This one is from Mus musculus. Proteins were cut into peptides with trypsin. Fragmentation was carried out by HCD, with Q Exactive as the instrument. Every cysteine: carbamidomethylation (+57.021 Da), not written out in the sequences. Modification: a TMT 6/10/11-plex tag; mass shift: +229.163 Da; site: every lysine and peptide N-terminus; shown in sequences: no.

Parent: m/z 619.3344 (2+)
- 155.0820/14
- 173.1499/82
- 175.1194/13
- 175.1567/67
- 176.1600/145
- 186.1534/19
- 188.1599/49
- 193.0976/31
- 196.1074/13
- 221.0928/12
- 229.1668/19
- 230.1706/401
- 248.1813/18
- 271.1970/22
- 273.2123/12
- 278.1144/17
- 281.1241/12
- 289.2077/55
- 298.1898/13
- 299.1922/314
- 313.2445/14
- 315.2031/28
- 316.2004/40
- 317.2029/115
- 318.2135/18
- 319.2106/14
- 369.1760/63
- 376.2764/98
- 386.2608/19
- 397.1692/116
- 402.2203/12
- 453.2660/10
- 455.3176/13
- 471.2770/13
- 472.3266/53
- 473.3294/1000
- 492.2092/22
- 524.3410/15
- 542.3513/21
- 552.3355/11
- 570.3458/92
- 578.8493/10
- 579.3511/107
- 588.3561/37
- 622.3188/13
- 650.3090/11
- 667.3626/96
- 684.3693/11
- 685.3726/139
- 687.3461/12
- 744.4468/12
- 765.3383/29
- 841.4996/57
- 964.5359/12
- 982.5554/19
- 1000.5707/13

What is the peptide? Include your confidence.
S(ph)PGVDPK
Probability: 99%

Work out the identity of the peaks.
376.2764 → y1
473.3294 → y2
588.3561 → y3
744.4468 → y5
841.4996 → y6
397.1692 → b1
650.3090 → b4
765.3383 → b5
455.3176 → y2-H2O
453.2660 → b3-H3PO4
552.3355 → b4-H3PO4
667.3626 → b5-H3PO4
369.1760 → a1
622.3188 → a4
570.3458 → parent-H3PO4^2
155.0820 → int(PG)
230.1706 → whole tag

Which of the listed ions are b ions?
b1, b4 and b5.

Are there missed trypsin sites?
The peptide contains none.